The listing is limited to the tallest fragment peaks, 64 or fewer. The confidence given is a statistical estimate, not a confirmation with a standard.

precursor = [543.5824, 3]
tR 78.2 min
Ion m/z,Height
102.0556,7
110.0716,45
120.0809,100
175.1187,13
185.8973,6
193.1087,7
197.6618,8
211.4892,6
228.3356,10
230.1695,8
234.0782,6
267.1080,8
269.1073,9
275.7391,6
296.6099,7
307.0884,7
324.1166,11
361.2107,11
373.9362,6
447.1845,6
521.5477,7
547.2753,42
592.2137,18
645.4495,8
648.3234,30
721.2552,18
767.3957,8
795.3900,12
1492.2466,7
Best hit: [TMT6plex]-MADTFLEHMC[Methylthio]R (0.99)
Modified residues: a TMT 6/10/11-plex tag on the N-terminus and methylthio (MMTS) blocking on C10
Molecular formula: C65[13C]4H110N17[15N]O19S4
Monoisotopic mass: 1627.7182 Da
Share of listed intensity explained: 81%
Bond coverage: 8 of 10
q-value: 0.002
Specificity: one end was not made by the enzyme
Order taken from the database: A2-D3, H8-M9
Peaks accounted for: imm. E (102.0556), imm. H (110.0716), imm. F (120.0809), y1 (175.1187), intact tag (230.1695), EH internal (267.1080), HM internal (269.1073), y4^2+ (296.6099), y2-NH3 (307.0884), y2 (324.1166), b1 (361.2107), b3 (547.2753), y4 (592.2137), b4 (648.3234), y5 (721.2552), a5 (767.3957), b5 (795.3900)

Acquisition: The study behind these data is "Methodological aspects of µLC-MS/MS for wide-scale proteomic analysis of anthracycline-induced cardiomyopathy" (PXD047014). Sample from Oryctolagus cuniculus. Conditions of this sample: strain: New Zealand White; material: left ventricular myocardium; tmt channels: daunorubicin-treated and saline control, 3 animals each. For digestion, trypsin was used. MS instrument: Q Exactive | fragmentation: HCD.